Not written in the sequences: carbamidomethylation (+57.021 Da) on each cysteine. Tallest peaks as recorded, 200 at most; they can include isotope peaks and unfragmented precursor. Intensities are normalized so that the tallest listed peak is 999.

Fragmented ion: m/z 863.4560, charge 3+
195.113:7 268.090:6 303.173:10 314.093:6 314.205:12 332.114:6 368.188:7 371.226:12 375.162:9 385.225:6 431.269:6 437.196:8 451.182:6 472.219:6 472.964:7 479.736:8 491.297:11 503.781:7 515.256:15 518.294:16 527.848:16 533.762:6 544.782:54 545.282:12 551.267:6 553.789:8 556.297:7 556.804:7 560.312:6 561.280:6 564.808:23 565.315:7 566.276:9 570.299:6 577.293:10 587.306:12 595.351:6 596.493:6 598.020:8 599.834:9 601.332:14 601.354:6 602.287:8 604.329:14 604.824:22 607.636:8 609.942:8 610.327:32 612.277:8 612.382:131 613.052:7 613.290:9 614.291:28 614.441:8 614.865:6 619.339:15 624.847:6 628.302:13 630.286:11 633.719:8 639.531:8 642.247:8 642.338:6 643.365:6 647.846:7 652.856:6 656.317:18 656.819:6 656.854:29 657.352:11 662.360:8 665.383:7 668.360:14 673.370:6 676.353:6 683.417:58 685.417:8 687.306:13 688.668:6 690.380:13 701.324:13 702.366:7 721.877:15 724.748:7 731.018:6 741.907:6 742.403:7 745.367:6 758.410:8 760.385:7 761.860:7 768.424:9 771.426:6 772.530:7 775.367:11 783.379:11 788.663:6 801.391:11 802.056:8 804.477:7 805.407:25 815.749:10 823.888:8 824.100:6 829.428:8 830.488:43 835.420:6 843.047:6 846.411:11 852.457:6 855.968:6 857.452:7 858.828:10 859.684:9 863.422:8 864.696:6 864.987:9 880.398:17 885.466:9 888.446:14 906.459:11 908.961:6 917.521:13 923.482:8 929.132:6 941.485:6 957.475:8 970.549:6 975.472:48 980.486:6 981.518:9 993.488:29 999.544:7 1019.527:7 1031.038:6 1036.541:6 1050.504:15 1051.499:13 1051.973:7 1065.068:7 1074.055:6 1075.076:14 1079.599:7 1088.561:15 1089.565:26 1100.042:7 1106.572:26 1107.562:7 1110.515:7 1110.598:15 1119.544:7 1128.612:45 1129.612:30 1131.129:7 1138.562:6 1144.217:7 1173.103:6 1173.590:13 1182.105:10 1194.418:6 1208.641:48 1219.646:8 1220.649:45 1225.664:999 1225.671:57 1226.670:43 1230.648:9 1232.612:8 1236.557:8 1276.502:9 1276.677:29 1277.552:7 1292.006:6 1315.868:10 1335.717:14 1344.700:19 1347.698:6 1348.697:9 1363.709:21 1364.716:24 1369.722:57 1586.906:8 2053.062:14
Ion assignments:
303.173	y2+
612.382	y5+
683.417	y6+
830.488	y7+
917.521	y8+
1128.612	y10+
564.808	y10++
1225.671	y11+
656.854	y12++
1369.722	y13+
741.907	y14++
314.205	b3+
371.226	b4+
518.294	b5+
619.339	b6+
690.380	b7+
805.407	b8+
906.459	b9+
993.488	b10+
1106.572	b11+
1219.646	b12+
1276.677	b13+
1363.709	b14+
595.351	y5-NH3+
1110.598	y10-H2O+
556.297	y10-NH3++
1208.641	y11-NH3+
604.329	y11-H2O++
604.824	y11-NH3++
647.846	y12-H2O++
676.353	y13-H2O++
941.485	y18-NH3++
2053.062	y20-H2O+
1173.103	y23-NH3++
601.332	b6-H2O+
888.446	b9-H2O+
975.472	b10-H2O+
1088.561	b11-H2O+
1335.717	a14+
857.452	p-H2O+++
614.291	int PPNSFA
565.315	y10++ isotope
657.352	y12++ isotope
742.403	y14++ isotope
1129.612	y10+ isotope
1226.670	y11+ isotope
1364.716	b14+ isotope
Top hit: LLSGFTADTSLLGSPPNSFAPLVQR, 99%
PTMs: none
Chemical formula: C117H186N30O36
Matched intensity: 33%
Neutral mass: 2587.346 Da

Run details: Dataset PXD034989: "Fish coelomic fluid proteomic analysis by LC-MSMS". The digest was prepared with trypsin. The mass spectrometer used for acquisition was timsTOF Pro.